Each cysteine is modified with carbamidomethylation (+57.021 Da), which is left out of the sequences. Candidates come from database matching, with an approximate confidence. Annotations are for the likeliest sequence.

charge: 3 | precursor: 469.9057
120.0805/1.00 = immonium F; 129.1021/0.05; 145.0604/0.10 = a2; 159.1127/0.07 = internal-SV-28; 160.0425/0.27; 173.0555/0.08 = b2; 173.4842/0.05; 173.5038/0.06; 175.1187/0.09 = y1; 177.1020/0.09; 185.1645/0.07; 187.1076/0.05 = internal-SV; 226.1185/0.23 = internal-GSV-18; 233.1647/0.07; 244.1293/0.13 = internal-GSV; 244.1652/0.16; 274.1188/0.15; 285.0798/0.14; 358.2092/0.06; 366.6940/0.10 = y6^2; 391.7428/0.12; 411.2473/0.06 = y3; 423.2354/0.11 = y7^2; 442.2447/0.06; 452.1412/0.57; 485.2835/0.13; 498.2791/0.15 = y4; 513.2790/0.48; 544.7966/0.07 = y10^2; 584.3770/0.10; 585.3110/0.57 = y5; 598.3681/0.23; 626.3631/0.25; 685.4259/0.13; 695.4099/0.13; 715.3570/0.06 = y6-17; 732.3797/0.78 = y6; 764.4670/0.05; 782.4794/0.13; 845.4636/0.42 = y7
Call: DGFGSVLFSSHVR
Estimated confidence: near certain, 99%
Modified residues: none
Elemental formula: C63H94N18O19
Monoisotopic mass: 1406.6943 Da
Precursor mass error: +0.7 ppm
Species: Mus musculus
Observed mass: 1406.695 Da
Order not shown by the fragments: D1-G2, G4-V6, H11-V12

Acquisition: The sample derives from Mus musculus. The digest was prepared with trypsin. Instrument: Orbitrap Fusion Lumos (fragmentation by HCD).